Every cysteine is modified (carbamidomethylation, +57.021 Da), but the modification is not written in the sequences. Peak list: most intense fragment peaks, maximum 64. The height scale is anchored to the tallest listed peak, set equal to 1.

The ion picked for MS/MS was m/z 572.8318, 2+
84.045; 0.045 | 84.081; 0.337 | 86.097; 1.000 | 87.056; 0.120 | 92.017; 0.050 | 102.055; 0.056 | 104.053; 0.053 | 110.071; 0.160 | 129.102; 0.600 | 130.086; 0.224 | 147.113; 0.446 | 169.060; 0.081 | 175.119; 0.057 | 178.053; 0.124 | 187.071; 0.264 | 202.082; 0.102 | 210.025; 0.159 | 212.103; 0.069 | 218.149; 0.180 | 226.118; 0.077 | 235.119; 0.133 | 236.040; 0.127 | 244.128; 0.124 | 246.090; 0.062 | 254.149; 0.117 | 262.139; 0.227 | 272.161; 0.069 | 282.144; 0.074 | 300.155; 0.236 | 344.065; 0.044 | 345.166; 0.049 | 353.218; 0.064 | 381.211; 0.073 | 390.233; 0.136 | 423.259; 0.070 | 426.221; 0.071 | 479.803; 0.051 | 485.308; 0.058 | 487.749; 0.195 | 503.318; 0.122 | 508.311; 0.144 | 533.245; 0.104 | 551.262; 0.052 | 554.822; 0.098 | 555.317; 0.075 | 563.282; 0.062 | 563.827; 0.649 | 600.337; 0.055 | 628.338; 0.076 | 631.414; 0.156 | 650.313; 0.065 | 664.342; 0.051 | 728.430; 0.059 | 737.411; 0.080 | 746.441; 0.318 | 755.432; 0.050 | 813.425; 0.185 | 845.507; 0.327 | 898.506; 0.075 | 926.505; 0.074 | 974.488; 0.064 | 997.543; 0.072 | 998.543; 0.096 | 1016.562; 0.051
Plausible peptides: {"EGIVDKIKDK": "99%"}
Modifications: none
Formula: C50H89N13O17
Monoisotopic mass: 1143.6499 Da
Mass error: -0.8 ppm
From protein: Dehydrin HIRD11 (HIRD11, Q9SLJ2)
Residues: 43-52
Residues the ladder does not order: none
Annotated peaks: y1 147.113, y2 262.139, y3 390.233, y4 503.318, y5 631.414, y6 746.441, y7 845.507, y7²⁺ 423.259, y8²⁺ 479.803, y9²⁺ 508.311, b2 187.071, b3 300.155, b7 755.432, b9 998.543, y1-H2O 129.102, y1-NH3 130.086, y2-H2O 244.128, y4-H2O 485.308, y6-H2O 728.430, b2-H2O 169.060, b3-H2O 282.144, b4-H2O 381.211, b7-H2O 737.411, a1 102.055, a3 272.161, precursor-H2O²⁺ 563.827, immonium E-H2O 84.045, immonium K-NH3 84.081, immonium L/I 86.097

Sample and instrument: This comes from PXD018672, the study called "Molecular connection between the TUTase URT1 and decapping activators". Sample organism: Arabidopsis thaliana. Proteolytic enzyme: trypsin.